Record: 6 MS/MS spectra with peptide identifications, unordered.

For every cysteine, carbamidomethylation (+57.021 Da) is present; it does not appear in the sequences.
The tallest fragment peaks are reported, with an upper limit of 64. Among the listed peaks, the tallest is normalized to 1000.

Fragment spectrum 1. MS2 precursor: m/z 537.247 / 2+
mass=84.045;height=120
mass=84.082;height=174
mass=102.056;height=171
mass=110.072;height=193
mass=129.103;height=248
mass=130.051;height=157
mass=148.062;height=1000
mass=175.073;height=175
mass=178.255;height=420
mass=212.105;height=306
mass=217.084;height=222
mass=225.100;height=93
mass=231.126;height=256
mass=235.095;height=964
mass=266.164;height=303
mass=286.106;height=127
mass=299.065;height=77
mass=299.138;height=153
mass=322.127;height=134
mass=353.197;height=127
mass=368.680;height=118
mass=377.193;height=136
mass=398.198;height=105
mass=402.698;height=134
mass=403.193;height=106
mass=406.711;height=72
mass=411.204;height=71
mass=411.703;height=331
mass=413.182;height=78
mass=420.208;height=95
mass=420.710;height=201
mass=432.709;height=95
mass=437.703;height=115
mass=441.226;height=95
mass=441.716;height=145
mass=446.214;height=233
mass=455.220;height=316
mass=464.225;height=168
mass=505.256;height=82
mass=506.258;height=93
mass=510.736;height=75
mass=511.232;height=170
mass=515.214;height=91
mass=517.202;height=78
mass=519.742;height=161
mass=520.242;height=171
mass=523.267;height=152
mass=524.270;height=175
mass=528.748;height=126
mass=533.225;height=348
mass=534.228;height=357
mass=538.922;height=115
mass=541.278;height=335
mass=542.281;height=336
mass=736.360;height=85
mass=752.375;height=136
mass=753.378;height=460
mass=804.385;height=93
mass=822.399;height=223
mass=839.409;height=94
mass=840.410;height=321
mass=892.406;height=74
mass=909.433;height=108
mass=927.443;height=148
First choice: KHSSTPNSSE
Posterior probability: 0.99
Modified residues: none; Taxon: Homo sapiens
Ions assigned:
mass=84.045;height=120 [immonium E-H2O]
mass=84.082;height=174 [immonium K-NH3]
mass=102.056;height=171 [immonium E]
mass=110.072;height=193 [immonium H]
mass=129.103;height=248 [unassigned]
mass=130.051;height=157 [y1-H2O]
mass=148.062;height=1000 [y1]
mass=175.073;height=175 [unassigned]
mass=178.255;height=420 [unassigned]
mass=212.105;height=306 [unassigned]
mass=217.084;height=222 [y2-H2O]
mass=225.100;height=93 [unassigned]
mass=231.126;height=256 [unassigned]
mass=235.095;height=964 [y2]
mass=266.164;height=303 [b2]
mass=286.106;height=127 [unassigned]
mass=299.065;height=77 [unassigned]
mass=299.138;height=153 [internal PNS]
mass=322.127;height=134 [y3]
mass=353.197;height=127 [b3]
mass=368.680;height=118 [unassigned]
mass=377.193;height=136 [unassigned]
mass=398.198;height=105 [unassigned]
mass=402.698;height=134 [unassigned]
mass=403.193;height=106 [unassigned]
mass=406.711;height=72 [unassigned]
mass=411.204;height=71 [b8-H2O²⁺]
mass=411.703;height=331 [unassigned]
mass=413.182;height=78 [internal HSST]
mass=420.208;height=95 [b8²⁺]
mass=420.710;height=201 [unassigned]
mass=432.709;height=95 [unassigned]
mass=437.703;height=115 [unassigned]
mass=441.226;height=95 [unassigned]
mass=441.716;height=145 [unassigned]
mass=446.214;height=233 [unassigned]
mass=455.220;height=316 [unassigned]
mass=464.225;height=168 [unassigned]
mass=505.256;height=82 [unassigned]
mass=506.258;height=93 [unassigned]
mass=510.736;height=75 [unassigned]
mass=511.232;height=170 [unassigned]
mass=515.214;height=91 [y5-H2O]
mass=517.202;height=78 [unassigned]
mass=519.742;height=161 [unassigned]
mass=520.242;height=171 [unassigned]
mass=523.267;height=152 [b5-H2O]
mass=524.270;height=175 [unassigned]
mass=528.748;height=126 [unassigned]
mass=533.225;height=348 [y5]
mass=534.228;height=357 [unassigned]
mass=538.922;height=115 [unassigned]
mass=541.278;height=335 [b5]
mass=542.281;height=336 [unassigned]
mass=736.360;height=85 [unassigned]
mass=752.375;height=136 [b7]
mass=753.378;height=460 [unassigned]
mass=804.385;height=93 [unassigned]
mass=822.399;height=223 [unassigned]
mass=839.409;height=94 [b8]
mass=840.410;height=321 [unassigned]
mass=892.406;height=74 [unassigned]
mass=909.433;height=108 [unassigned]
mass=927.443;height=148 [unassigned]

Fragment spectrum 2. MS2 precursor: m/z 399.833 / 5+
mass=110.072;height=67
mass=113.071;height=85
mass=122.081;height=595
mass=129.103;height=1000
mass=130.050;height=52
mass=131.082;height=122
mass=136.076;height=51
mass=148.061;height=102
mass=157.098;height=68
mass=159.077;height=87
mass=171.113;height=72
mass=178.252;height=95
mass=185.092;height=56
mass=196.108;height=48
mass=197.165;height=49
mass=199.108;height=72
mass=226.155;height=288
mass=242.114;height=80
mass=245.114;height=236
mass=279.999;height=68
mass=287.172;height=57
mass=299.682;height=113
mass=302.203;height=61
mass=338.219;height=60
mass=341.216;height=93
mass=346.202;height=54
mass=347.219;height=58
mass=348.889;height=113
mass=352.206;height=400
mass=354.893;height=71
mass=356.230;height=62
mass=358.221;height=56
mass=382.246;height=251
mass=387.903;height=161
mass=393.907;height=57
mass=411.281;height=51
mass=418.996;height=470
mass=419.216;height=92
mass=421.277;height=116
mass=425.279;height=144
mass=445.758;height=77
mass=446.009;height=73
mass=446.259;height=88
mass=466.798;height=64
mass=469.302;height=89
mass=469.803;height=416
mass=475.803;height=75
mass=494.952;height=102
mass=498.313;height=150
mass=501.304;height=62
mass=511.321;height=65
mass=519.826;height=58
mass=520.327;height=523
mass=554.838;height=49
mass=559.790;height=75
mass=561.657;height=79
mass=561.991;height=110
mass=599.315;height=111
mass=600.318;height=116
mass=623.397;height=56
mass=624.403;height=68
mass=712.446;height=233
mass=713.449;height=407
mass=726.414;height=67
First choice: KSPSLGKKDARQTPKKPE
Posterior probability: 0.90
Modified residues: none; Taxon: Homo sapiens
Ions assigned:
mass=110.072;height=67 [unassigned]
mass=113.071;height=85 [unassigned]
mass=122.081;height=595 [unassigned]
mass=129.103;height=1000 [unassigned]
mass=130.050;height=52 [y1-H2O]
mass=131.082;height=122 [unassigned]
mass=136.076;height=51 [unassigned]
mass=148.061;height=102 [y1]
mass=157.098;height=68 [b3²⁺]
mass=159.077;height=87 [unassigned]
mass=171.113;height=72 [unassigned]
mass=178.252;height=95 [unassigned]
mass=185.092;height=56 [unassigned]
mass=196.108;height=48 [unassigned]
mass=197.165;height=49 [unassigned]
mass=199.108;height=72 [b2-NH3]
mass=226.155;height=288 [unassigned]
mass=242.114;height=80 [unassigned]
mass=245.114;height=236 [y2]
mass=279.999;height=68 [unassigned]
mass=287.172;height=57 [unassigned]
mass=299.682;height=113 [y5²⁺]
mass=302.203;height=61 [unassigned]
mass=338.219;height=60 [unassigned]
mass=341.216;height=93 [unassigned]
mass=346.202;height=54 [unassigned]
mass=347.219;height=58 [unassigned]
mass=348.889;height=113 [unassigned]
mass=352.206;height=400 [y9³⁺]
mass=354.893;height=71 [unassigned]
mass=356.230;height=62 [unassigned]
mass=358.221;height=56 [unassigned]
mass=382.246;height=251 [unassigned]
mass=387.903;height=161 [unassigned]
mass=393.907;height=57 [unassigned]
mass=411.281;height=51 [unassigned]
mass=418.996;height=470 [unassigned]
mass=419.216;height=92 [unassigned]
mass=421.277;height=116 [unassigned]
mass=425.279;height=144 [unassigned]
mass=445.758;height=77 [unassigned]
mass=446.009;height=73 [unassigned]
mass=446.259;height=88 [unassigned]
mass=466.798;height=64 [unassigned]
mass=469.302;height=89 [unassigned]
mass=469.803;height=416 [unassigned]
mass=475.803;height=75 [unassigned]
mass=494.952;height=102 [y13³⁺]
mass=498.313;height=150 [unassigned]
mass=501.304;height=62 [y4]
mass=511.321;height=65 [unassigned]
mass=519.826;height=58 [unassigned]
mass=520.327;height=523 [unassigned]
mass=554.838;height=49 [unassigned]
mass=559.790;height=75 [unassigned]
mass=561.657;height=79 [y15³⁺]
mass=561.991;height=110 [y15³⁺+i]
mass=599.315;height=111 [unassigned]
mass=600.318;height=116 [unassigned]
mass=623.397;height=56 [unassigned]
mass=624.403;height=68 [unassigned]
mass=712.446;height=233 [unassigned]
mass=713.449;height=407 [unassigned]
mass=726.414;height=67 [unassigned]

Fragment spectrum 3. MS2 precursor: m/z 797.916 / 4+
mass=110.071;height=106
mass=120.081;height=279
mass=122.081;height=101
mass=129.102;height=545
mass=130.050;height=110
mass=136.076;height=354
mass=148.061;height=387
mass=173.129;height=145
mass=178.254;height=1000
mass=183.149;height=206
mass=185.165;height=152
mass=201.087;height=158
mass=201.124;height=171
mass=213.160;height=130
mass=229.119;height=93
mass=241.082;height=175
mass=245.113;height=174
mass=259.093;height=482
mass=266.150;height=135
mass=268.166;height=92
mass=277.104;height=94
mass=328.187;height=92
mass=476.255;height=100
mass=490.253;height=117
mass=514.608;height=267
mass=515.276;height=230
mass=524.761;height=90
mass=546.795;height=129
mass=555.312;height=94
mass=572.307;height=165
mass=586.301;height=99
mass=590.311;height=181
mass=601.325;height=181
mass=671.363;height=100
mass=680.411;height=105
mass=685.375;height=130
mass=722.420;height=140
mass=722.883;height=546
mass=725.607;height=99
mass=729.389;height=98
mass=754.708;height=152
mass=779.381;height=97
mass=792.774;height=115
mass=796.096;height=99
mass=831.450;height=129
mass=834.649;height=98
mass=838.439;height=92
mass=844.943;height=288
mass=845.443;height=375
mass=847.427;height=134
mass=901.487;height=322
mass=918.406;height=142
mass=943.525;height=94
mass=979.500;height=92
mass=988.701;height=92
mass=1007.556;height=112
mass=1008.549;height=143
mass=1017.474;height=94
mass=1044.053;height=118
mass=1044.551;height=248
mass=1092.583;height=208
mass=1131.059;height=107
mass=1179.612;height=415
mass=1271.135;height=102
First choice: GHGNKDGISLISPPAPFLVDAVTSSGPILAEE
Posterior probability: 0.90
Modified residues: none; Taxon: Homo sapiens
Ions assigned:
mass=110.071;height=106 [immonium H]
mass=120.081;height=279 [immonium F]
mass=122.081;height=101 [unassigned]
mass=129.102;height=545 [unassigned]
mass=130.050;height=110 [y1-H2O]
mass=136.076;height=354 [unassigned]
mass=148.061;height=387 [y1]
mass=173.129;height=145 [internal IS-CO]
mass=178.254;height=1000 [unassigned]
mass=183.149;height=206 [unassigned]
mass=185.165;height=152 [internal LV-CO]
mass=201.087;height=158 [internal AE]
mass=201.124;height=171 [internal IS]
mass=213.160;height=130 [internal LV]
mass=229.119;height=93 [unassigned]
mass=241.082;height=175 [unassigned]
mass=245.113;height=174 [unassigned]
mass=259.093;height=482 [y2-H2O]
mass=266.150;height=135 [internal PPA]
mass=268.166;height=92 [internal GPI]
mass=277.104;height=94 [y2]
mass=328.187;height=92 [internal LVD]
mass=476.255;height=100 [unassigned]
mass=490.253;height=117 [b10²⁺]
mass=514.608;height=267 [b16³⁺]
mass=515.276;height=230 [unassigned]
mass=524.761;height=90 [unassigned]
mass=546.795;height=129 [b11²⁺]
mass=555.312;height=94 [unassigned]
mass=572.307;height=165 [internal PFLVD]
mass=586.301;height=99 [unassigned]
mass=590.311;height=181 [b12²⁺]
mass=601.325;height=181 [b18³⁺]
mass=671.363;height=100 [y6]
mass=680.411;height=105 [unassigned]
mass=685.375;height=130 [unassigned]
mass=722.420;height=140 [unassigned]
mass=722.883;height=546 [b15²⁺]
mass=725.607;height=99 [unassigned]
mass=729.389;height=98 [b22³⁺]
mass=754.708;height=152 [unassigned]
mass=779.381;height=97 [b8]
mass=792.774;height=115 [unassigned]
mass=796.096;height=99 [unassigned]
mass=831.450;height=129 [unassigned]
mass=834.649;height=98 [unassigned]
mass=838.439;height=92 [unassigned]
mass=844.943;height=288 [b17²⁺]
mass=845.443;height=375 [b17²⁺+i]
mass=847.427;height=134 [unassigned]
mass=901.487;height=322 [b18²⁺]
mass=918.406;height=142 [unassigned]
mass=943.525;height=94 [unassigned]
mass=979.500;height=92 [b10]
mass=988.701;height=92 [unassigned]
mass=1007.556;height=112 [unassigned]
mass=1008.549;height=143 [unassigned]
mass=1017.474;height=94 [unassigned]
mass=1044.053;height=118 [b21²⁺]
mass=1044.551;height=248 [y31³⁺]
mass=1092.583;height=208 [b11]
mass=1131.059;height=107 [unassigned]
mass=1179.612;height=415 [b12]
mass=1271.135;height=102 [unassigned]

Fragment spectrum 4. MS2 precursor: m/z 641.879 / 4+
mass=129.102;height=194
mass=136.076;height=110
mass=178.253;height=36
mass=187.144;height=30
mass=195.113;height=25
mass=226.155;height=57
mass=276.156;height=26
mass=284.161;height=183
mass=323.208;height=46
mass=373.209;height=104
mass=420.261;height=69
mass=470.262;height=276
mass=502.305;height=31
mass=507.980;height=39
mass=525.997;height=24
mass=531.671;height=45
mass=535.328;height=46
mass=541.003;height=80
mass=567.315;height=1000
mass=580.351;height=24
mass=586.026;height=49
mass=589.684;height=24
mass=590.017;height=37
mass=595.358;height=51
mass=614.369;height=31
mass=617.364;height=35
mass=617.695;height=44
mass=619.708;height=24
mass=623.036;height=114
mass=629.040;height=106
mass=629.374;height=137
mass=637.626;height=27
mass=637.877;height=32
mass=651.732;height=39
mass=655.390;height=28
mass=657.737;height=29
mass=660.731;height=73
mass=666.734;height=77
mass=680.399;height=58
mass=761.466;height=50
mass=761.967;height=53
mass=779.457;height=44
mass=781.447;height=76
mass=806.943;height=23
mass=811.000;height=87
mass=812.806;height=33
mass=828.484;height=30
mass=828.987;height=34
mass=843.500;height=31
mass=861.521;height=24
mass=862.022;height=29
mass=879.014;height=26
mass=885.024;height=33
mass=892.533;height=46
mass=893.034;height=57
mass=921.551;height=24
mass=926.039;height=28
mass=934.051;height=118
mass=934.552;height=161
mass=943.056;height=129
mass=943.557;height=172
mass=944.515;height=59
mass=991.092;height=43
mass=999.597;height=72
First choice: KTISKTKGRPKAPQVYTIPPPKE
Posterior probability: 0.90
Modified residues: none
Ions assigned:
mass=129.102;height=194 [unassigned]
mass=136.076;height=110 [immonium Y]
mass=178.253;height=36 [unassigned]
mass=187.144;height=30 [unassigned]
mass=195.113;height=25 [internal PP]
mass=226.155;height=57 [internal PK]
mass=276.156;height=26 [y2]
mass=284.161;height=183 [y5²⁺]
mass=323.208;height=46 [internal PPK]
mass=373.209;height=104 [y3]
mass=420.261;height=69 [internal PPPK]
mass=470.262;height=276 [y4]
mass=502.305;height=31 [unassigned]
mass=507.980;height=39 [b14³⁺]
mass=525.997;height=24 [unassigned]
mass=531.671;height=45 [unassigned]
mass=535.328;height=46 [unassigned]
mass=541.003;height=80 [b15³⁺]
mass=567.315;height=1000 [y5]
mass=580.351;height=24 [unassigned]
mass=586.026;height=49 [unassigned]
mass=589.684;height=24 [unassigned]
mass=590.017;height=37 [unassigned]
mass=595.358;height=51 [b16³⁺]
mass=614.369;height=31 [unassigned]
mass=617.364;height=35 [unassigned]
mass=617.695;height=44 [unassigned]
mass=619.708;height=24 [unassigned]
mass=623.036;height=114 [unassigned]
mass=629.040;height=106 [b17³⁺]
mass=629.374;height=137 [b17³⁺+i]
mass=637.626;height=27 [parent-NH3⁴⁺]
mass=637.877;height=32 [parent-NH3⁴⁺+i]
mass=651.732;height=39 [unassigned]
mass=655.390;height=28 [unassigned]
mass=657.737;height=29 [unassigned]
mass=660.731;height=73 [unassigned]
mass=666.734;height=77 [b18³⁺]
mass=680.399;height=58 [y6]
mass=761.466;height=50 [b14²⁺]
mass=761.967;height=53 [b14²⁺+i]
mass=779.457;height=44 [unassigned]
mass=781.447;height=76 [y7]
mass=806.943;height=23 [unassigned]
mass=811.000;height=87 [b15²⁺]
mass=812.806;height=33 [y22³⁺]
mass=828.484;height=30 [unassigned]
mass=828.987;height=34 [unassigned]
mass=843.500;height=31 [unassigned]
mass=861.521;height=24 [unassigned]
mass=862.022;height=29 [unassigned]
mass=879.014;height=26 [unassigned]
mass=885.024;height=33 [unassigned]
mass=892.533;height=46 [b16²⁺]
mass=893.034;height=57 [b16²⁺+i]
mass=921.551;height=24 [unassigned]
mass=926.039;height=28 [unassigned]
mass=934.051;height=118 [b17-H2O²⁺]
mass=934.552;height=161 [b17-NH3²⁺]
mass=943.056;height=129 [b17²⁺]
mass=943.557;height=172 [b17²⁺+i]
mass=944.515;height=59 [y8]
mass=991.092;height=43 [b18-NH3²⁺]
mass=999.597;height=72 [b18²⁺]

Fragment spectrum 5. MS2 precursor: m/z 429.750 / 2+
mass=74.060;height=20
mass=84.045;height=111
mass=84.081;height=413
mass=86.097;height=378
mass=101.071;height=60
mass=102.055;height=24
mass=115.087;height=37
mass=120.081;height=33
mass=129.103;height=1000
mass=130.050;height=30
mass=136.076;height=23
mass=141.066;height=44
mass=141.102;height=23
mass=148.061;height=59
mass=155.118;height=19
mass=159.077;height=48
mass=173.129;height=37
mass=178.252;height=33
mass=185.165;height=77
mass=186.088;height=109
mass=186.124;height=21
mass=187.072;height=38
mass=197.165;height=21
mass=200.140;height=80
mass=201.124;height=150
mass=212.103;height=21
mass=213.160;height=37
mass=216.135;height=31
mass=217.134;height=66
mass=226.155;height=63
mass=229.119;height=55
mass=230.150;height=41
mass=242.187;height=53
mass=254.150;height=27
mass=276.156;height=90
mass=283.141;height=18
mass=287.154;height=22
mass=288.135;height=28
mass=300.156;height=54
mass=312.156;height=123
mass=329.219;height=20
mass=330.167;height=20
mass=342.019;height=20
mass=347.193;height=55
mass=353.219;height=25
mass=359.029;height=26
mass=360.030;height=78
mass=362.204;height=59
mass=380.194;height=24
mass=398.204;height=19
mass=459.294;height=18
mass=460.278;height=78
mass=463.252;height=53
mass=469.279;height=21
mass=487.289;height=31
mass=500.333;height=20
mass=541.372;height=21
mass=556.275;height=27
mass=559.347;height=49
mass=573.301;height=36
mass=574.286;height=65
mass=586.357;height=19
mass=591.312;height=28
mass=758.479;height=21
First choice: ADLVLAKE
Posterior probability: 0.99
Modified residues: none
Ions assigned:
mass=74.060;height=20 [unassigned]
mass=84.045;height=111 [immonium E-H2O]
mass=84.081;height=413 [immonium K-NH3]
mass=86.097;height=378 [immonium L/I]
mass=101.071;height=60 [unassigned]
mass=102.055;height=24 [immonium E]
mass=115.087;height=37 [unassigned]
mass=120.081;height=33 [unassigned]
mass=129.103;height=1000 [unassigned]
mass=130.050;height=30 [y1-H2O]
mass=136.076;height=23 [unassigned]
mass=141.066;height=44 [unassigned]
mass=141.102;height=23 [unassigned]
mass=148.061;height=59 [y1]
mass=155.118;height=19 [unassigned]
mass=159.077;height=48 [a2]
mass=173.129;height=37 [unassigned]
mass=178.252;height=33 [unassigned]
mass=185.165;height=77 [unassigned]
mass=186.088;height=109 [unassigned]
mass=186.124;height=21 [unassigned]
mass=187.072;height=38 [b2]
mass=197.165;height=21 [unassigned]
mass=200.140;height=80 [unassigned]
mass=201.124;height=150 [unassigned]
mass=212.103;height=21 [unassigned]
mass=213.160;height=37 [unassigned]
mass=216.135;height=31 [unassigned]
mass=217.134;height=66 [unassigned]
mass=226.155;height=63 [unassigned]
mass=229.119;height=55 [unassigned]
mass=230.150;height=41 [unassigned]
mass=242.187;height=53 [unassigned]
mass=254.150;height=27 [unassigned]
mass=276.156;height=90 [y2]
mass=283.141;height=18 [unassigned]
mass=287.154;height=22 [unassigned]
mass=288.135;height=28 [unassigned]
mass=300.156;height=54 [b3]
mass=312.156;height=123 [unassigned]
mass=329.219;height=20 [unassigned]
mass=330.167;height=20 [y3-NH3]
mass=342.019;height=20 [unassigned]
mass=347.193;height=55 [y3]
mass=353.219;height=25 [unassigned]
mass=359.029;height=26 [unassigned]
mass=360.030;height=78 [unassigned]
mass=362.204;height=59 [unassigned]
mass=380.194;height=24 [unassigned]
mass=398.204;height=19 [unassigned]
mass=459.294;height=18 [unassigned]
mass=460.278;height=78 [y4]
mass=463.252;height=53 [unassigned]
mass=469.279;height=21 [unassigned]
mass=487.289;height=31 [unassigned]
mass=500.333;height=20 [unassigned]
mass=541.372;height=21 [unassigned]
mass=556.275;height=27 [unassigned]
mass=559.347;height=49 [y5]
mass=573.301;height=36 [unassigned]
mass=574.286;height=65 [unassigned]
mass=586.357;height=19 [unassigned]
mass=591.312;height=28 [unassigned]
mass=758.479;height=21 [unassigned]

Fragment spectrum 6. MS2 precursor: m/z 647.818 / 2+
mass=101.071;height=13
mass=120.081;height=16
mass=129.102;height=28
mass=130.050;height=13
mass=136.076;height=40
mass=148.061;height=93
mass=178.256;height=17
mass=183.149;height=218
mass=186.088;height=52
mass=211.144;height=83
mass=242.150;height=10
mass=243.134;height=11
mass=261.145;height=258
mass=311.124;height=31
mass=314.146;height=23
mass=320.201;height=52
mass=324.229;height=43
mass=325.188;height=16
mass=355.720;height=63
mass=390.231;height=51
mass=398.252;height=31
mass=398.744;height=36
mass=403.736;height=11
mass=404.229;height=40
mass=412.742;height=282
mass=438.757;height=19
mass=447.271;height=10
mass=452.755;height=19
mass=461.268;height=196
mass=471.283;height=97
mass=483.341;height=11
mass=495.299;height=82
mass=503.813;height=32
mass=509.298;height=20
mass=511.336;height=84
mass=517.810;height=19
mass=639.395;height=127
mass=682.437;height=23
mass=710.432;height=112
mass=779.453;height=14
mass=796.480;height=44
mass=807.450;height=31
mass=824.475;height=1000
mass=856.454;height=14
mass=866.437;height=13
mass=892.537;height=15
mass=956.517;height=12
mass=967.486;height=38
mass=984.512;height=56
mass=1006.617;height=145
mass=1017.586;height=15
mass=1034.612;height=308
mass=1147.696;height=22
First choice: [Acetyl]-ADVTARSLQYE
Posterior probability: 0.90
Modified residues: acetylation on the N-terminus; Taxon: Homo sapiens
Ions assigned:
mass=101.071;height=13 [immonium Q]
mass=120.081;height=16 [unassigned]
mass=129.102;height=28 [unassigned]
mass=130.050;height=13 [y1-H2O]
mass=136.076;height=40 [immonium Y]
mass=148.061;height=93 [y1]
mass=178.256;height=17 [unassigned]
mass=183.149;height=218 [unassigned]
mass=186.088;height=52 [unassigned]
mass=211.144;height=83 [unassigned]
mass=242.150;height=10 [unassigned]
mass=243.134;height=11 [unassigned]
mass=261.145;height=258 [unassigned]
mass=311.124;height=31 [y2]
mass=314.146;height=23 [unassigned]
mass=320.201;height=52 [unassigned]
mass=324.229;height=43 [unassigned]
mass=325.188;height=16 [unassigned]
mass=355.720;height=63 [unassigned]
mass=390.231;height=51 [unassigned]
mass=398.252;height=31 [unassigned]
mass=398.744;height=36 [unassigned]
mass=403.736;height=11 [unassigned]
mass=404.229;height=40 [unassigned]
mass=412.742;height=282 [unassigned]
mass=438.757;height=19 [unassigned]
mass=447.271;height=10 [unassigned]
mass=452.755;height=19 [unassigned]
mass=461.268;height=196 [unassigned]
mass=471.283;height=97 [unassigned]
mass=483.341;height=11 [unassigned]
mass=495.299;height=82 [unassigned]
mass=503.813;height=32 [unassigned]
mass=509.298;height=20 [unassigned]
mass=511.336;height=84 [unassigned]
mass=517.810;height=19 [unassigned]
mass=639.395;height=127 [unassigned]
mass=682.437;height=23 [unassigned]
mass=710.432;height=112 [unassigned]
mass=779.453;height=14 [unassigned]
mass=796.480;height=44 [unassigned]
mass=807.450;height=31 [unassigned]
mass=824.475;height=1000 [unassigned]
mass=856.454;height=14 [b8]
mass=866.437;height=13 [y7]
mass=892.537;height=15 [unassigned]
mass=956.517;height=12 [a9]
mass=967.486;height=38 [y8]
mass=984.512;height=56 [b9]
mass=1006.617;height=145 [unassigned]
mass=1017.586;height=15 [unassigned]
mass=1034.612;height=308 [unassigned]
mass=1147.696;height=22 [unassigned]

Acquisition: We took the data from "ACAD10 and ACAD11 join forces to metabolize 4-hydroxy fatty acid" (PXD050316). The sample was sourced from Homo sapiens. Experimental condition: material: cell lysate affinity pull-down; extract: anti-HA pull-down. Proteolysis: Glu-C. Which instrument and fragmentation? Orbitrap Fusion Lumos and HCD.